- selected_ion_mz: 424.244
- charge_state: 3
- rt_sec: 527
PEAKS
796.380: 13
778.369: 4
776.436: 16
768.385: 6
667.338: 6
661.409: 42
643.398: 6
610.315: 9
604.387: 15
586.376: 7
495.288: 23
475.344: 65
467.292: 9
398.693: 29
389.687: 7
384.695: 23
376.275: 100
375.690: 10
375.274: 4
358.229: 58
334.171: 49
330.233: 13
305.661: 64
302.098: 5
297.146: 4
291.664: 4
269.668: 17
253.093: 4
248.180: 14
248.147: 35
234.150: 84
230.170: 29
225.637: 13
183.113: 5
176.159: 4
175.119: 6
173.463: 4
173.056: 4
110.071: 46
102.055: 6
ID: (+229.16)-QHDGEVK(+229.16) (99%)
Explained intensity: 78%
Bond coverage: 6 of 6
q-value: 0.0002
Source protein: Kinesin-like protein KIF13B (KIF13B, Q9NQT8)
Order taken from the database: none
Peaks accounted for: {"E immonium": 102.055, "H immonium": 110.071, "internal DG": 173.056, "cleaved tag": 230.170, "b2++": 248.147, "internal HD": 253.093, "b3-NH3++": 297.146, "internal DGE": 302.098, "b3++": 305.661, "a1": 330.233, "b4++": 334.171, "b1": 358.229, "y1": 376.275, "b5-H2O++": 389.687, "b5++": 398.693, "a2": 467.292, "y2": 475.344, "b2": 495.288, "y3-H2O": 586.376, "y3": 604.387, "b3": 610.315, "y4-H2O": 643.398, "y4": 661.409, "b4": 667.338, "a5": 768.385, "y5": 776.436, "b5-H2O": 778.369, "b5": 796.380}

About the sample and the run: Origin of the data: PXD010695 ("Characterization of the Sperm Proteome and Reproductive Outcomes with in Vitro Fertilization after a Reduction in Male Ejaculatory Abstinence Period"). Origin (species): Homo sapiens. The sample: material: sperm from semen; clinical group: normal. Cleaved with trypsin. Recorded with HCD fragmentation (instrument: Orbitrap Fusion).